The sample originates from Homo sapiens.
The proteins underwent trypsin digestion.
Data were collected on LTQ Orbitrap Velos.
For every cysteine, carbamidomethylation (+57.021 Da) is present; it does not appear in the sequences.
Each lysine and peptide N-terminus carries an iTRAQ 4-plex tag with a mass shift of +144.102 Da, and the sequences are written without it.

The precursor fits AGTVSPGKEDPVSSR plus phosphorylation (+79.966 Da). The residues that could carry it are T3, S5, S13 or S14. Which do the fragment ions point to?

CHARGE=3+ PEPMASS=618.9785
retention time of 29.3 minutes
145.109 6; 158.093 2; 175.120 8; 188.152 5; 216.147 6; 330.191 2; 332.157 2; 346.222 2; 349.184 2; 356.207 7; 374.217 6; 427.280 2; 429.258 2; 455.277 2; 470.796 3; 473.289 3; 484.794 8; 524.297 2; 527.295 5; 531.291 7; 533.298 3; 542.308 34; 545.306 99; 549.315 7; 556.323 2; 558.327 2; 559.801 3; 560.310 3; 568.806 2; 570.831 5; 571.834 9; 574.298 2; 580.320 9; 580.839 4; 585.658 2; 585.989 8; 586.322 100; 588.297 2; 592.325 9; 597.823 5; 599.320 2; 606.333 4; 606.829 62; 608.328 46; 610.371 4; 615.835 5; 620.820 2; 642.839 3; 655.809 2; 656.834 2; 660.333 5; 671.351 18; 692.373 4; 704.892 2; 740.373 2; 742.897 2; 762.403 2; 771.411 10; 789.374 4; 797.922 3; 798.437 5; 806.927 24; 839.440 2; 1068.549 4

Site = S5; peptide = AGTVS[Phospho]PGKEDPVSSR. ion(s): b3 at 374.217 and b4 at 473.289 | fits: S5 | does not fit: T3. The fragment evidence, y8^2 at 531.291, y5 at 545.306 and y10^2 at 608.328, agrees with S5 but not with S13. Agreement with y8^2 at 531.291, y5 at 545.306 and y10^2 at 608.328 is found for S5 but not for S14.

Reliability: 0.99
Fragment ions:
145.109 → tag ion
158.093 → y1-NH3
175.120 → y1
188.152 → a1
216.147 → b1
332.157 → y3-NH3
346.222 → a3
349.184 → y3
356.207 → b3-H2O
374.217 → b3
427.280 → internal PGK
455.277 → b4-H2O
473.289 → b4
484.794 → b8-H3PO4^2
527.295 → y5-H2O
531.291 → y8^2
542.308 → b5-H3PO4
545.306 → y5
549.315 → b9-H3PO4^2
556.323 → internal PGKE
559.801 → y9^2
560.310 → y9^2 iso1
574.298 → internal GKED
586.322 → parent-H3PO4^3
599.320 → y10-H2O^2
606.829 → b10-H3PO4^2
608.328 → y10^2
642.839 → y11-H3PO4^2
660.333 → y6
671.351 → internal PGKED
692.373 → y12-H3PO4^2
704.892 → b12-H3PO4^2
742.897 → y13-H3PO4^2
771.411 → y14-H3PO4^2
789.374 → y7